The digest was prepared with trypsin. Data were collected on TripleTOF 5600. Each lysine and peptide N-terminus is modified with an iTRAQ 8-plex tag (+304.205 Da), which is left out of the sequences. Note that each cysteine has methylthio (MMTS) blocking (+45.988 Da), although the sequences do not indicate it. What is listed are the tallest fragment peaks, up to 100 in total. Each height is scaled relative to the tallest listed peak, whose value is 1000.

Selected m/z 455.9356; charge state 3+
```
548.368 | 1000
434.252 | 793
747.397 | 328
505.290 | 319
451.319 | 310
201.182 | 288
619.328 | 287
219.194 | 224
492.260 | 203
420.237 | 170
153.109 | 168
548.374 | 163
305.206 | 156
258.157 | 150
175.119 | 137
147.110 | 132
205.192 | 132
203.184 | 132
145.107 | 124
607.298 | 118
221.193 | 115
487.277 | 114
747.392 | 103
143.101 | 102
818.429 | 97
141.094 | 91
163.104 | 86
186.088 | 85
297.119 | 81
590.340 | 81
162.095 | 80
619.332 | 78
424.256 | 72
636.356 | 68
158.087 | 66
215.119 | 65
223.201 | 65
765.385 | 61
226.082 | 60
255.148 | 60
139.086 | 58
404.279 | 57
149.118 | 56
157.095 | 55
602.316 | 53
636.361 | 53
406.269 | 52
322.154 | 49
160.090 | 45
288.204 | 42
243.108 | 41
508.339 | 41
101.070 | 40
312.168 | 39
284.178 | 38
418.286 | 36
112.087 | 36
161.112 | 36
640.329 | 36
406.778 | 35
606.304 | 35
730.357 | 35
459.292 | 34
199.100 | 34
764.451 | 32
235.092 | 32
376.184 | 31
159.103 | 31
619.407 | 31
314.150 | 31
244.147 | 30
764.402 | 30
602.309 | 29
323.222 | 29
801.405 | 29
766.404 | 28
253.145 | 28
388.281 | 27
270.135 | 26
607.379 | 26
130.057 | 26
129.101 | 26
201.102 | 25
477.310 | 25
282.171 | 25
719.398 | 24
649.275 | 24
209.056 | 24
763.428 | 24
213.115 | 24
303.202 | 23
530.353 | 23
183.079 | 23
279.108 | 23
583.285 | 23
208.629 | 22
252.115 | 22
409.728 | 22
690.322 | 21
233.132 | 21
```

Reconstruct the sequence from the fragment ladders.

Precursor: m/z 455.9356; charge: 3+; neutral mass: 1364.785 Da.

y series read C-terminus first; origin at water plus a proton (19.018):
y1 451.319: +432.301 = K(+304.21)
y2 548.374: +97.055 = P
y3 619.407: +71.033 = A
Last y ion to whole peptide (MH+): 746.39 = an unresolved gap

The b series is read from the N-terminus and starts from a proton (1.007):
b1 434.252: +433.245 = E with the terminal +304.21
b2 505.290: +71.038 = A
b3 619.332: +114.042 = N
b4 747.392: +128.060 = Q
b5 818.429: +71.037 = A
The whole peptide (MH+ - H2O) lies 529.35 above the last b ion, matching a gap, perhaps K(+304.21) + P

Peptide matched to the spectrum: EANQAPK, computed mass 1364.787 Da.

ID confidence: 99%
Fragment ions: 451.319: y1 +K; 548.374: y2 +P; 619.407: y3 +A; 434.252: b1 +E; 505.290: b2 +A; 619.332: b3 +N; 747.392: b4 +Q; 818.429: b5 +A; 487.277: b2-H2O; 602.309: b3-NH3; 730.357: b4-NH3; 801.405: b5-NH3; 719.398: a4; 101.070: Imm-Q